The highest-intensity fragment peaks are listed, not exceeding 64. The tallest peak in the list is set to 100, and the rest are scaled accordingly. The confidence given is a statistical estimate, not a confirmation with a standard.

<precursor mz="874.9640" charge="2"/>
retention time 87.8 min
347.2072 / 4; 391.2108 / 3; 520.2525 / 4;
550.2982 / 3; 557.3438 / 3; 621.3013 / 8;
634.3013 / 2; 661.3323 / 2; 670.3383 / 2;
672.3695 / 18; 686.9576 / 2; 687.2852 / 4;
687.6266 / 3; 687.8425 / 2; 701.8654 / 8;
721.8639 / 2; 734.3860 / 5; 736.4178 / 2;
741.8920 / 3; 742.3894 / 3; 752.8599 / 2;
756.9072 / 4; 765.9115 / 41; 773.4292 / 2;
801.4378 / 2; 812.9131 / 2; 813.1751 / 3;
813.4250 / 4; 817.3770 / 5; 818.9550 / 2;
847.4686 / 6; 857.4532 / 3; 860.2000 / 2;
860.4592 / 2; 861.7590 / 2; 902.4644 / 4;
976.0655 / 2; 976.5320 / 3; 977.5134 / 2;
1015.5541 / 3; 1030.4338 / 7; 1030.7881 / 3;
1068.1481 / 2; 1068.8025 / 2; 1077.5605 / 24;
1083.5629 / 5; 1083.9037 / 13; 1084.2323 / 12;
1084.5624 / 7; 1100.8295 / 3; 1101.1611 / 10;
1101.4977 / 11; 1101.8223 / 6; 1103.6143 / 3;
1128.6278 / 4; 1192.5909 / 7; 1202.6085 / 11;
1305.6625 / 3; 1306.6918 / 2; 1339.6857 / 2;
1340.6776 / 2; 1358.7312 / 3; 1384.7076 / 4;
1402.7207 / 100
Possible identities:
#1 FAKPLDTELLTEICR (0.99)
Mods: none; Elemental formula: C78H129N19O24S; Monoisotopic mass: 1747.9179 Da; Cleavages seen: 12 of 14; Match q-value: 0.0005; Precursor neutral mass: 1747.913 Da
Peak assignments: 391.2108 = y3+ | 520.2525 = y4+ | 621.3013 = y5+ | 734.3860 = y6+ | 847.4686 = y7+ | 1077.5605 = y9+ | 1192.5909 = y10+ | 1305.6625 = y11+ | 1402.7207 = y12+ | 701.8654 = y12++ | 765.9115 = y13++ | 801.4378 = y14++ | 347.2072 = b3+ | 557.3438 = b5+ | 672.3695 = b6+ | 773.4292 = b7+ | 902.4644 = b8+ | 1015.5541 = b9+ | 1128.6278 = b10+ | 1358.7312 = b12+ | 1384.7076 = y12-H2O+ | 756.9072 = y13-H2O++

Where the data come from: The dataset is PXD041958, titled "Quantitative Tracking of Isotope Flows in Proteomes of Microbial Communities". Experimental condition: organism: acid mine drainage microbial community; material: biofilm; time: time point 0; setting: laboratory bioreactor, 40 °C, aerobic. Proteins were subjected to digestion with trypsin. Fragment spectra were generated by CID and measured on LTQ Orbitrap Velos.